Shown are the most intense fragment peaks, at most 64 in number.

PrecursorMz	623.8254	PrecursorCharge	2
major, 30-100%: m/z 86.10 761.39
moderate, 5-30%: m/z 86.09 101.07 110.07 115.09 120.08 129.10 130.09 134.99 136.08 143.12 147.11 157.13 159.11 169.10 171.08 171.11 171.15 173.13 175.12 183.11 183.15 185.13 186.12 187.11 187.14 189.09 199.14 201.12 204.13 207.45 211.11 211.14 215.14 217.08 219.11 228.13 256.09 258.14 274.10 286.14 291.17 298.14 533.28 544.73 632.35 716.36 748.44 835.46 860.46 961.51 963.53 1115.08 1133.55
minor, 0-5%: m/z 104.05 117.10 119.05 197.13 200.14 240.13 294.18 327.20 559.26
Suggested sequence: LGDTVEVQVMR
Match confidence: high, 99%
Molecular formula: C52H91N15O18S
Precursor mass error: -2.0 ppm
Intensity explained: 38%
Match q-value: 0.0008
Residues the ladder does not order: L1-G2, Q8-M10
Peak annotations: 86.10 imm. L/I, 101.07 imm. Q, 104.05 imm. M, 143.12 a2, 171.11 b2, 175.12 y1, 256.09 int. GDT-H2O, 258.14 a3, 274.10 int. GDT, 286.14 b3, 327.20 int. VQV, 533.28 y4, 632.35 y5, 761.39 y6, 860.46 y7, 961.51 y8

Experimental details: For digestion, trypsin was used. Which instrument and fragmentation? Q Exactive and HCD.